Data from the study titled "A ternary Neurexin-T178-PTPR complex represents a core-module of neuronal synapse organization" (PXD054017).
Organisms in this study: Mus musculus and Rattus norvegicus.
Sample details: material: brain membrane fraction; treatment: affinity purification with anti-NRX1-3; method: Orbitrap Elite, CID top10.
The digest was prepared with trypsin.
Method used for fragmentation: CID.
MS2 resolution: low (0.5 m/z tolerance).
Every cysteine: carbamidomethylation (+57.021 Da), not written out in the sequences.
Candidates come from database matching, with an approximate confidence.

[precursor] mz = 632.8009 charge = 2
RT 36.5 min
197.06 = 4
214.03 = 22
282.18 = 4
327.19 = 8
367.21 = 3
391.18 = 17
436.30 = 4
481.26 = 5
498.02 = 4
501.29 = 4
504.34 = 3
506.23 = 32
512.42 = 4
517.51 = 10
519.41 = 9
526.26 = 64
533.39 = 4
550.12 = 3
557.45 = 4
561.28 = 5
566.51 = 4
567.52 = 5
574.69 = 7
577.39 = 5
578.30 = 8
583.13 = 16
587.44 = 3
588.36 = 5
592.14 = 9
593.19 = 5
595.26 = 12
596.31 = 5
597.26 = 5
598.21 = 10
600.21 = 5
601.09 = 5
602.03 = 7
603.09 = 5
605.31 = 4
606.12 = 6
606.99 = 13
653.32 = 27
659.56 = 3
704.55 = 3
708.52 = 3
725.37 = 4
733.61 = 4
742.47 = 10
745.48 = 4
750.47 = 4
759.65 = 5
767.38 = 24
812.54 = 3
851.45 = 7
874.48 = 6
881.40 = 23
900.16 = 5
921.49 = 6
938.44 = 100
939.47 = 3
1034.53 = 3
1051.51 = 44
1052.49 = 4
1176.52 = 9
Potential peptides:
1. VNIGNNFDSER: very strong
Modifications: none
Calculated monoisotopic mass: 1263.5844 Da
Cleavages seen: 8 of 10
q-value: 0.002
Order taken from the database: S9-R11
Matched peaks: [(197.06, "b2-NH3+"), (214.03, "b2+"), (327.19, "b3+"), (367.21, "b4-NH3+"), (391.18, "y3+"), (481.26, "b5-NH3+"), (506.23, "y4+"), (517.51, "y9-H2O++"), (526.26, "y9++"), (583.13, "y10++"), (595.26, "b6-NH3+"), (596.31, "b6-NH3+ iso1"), (653.32, "y5+"), (742.47, "b7-NH3+"), (767.38, "y6+"), (874.48, "b8+"), (881.40, "y7+"), (938.44, "y8+"), (939.47, "y8+ iso1"), (1034.53, "y9-NH3+"), (1051.51, "y9+"), (1052.49, "y9+ iso1")]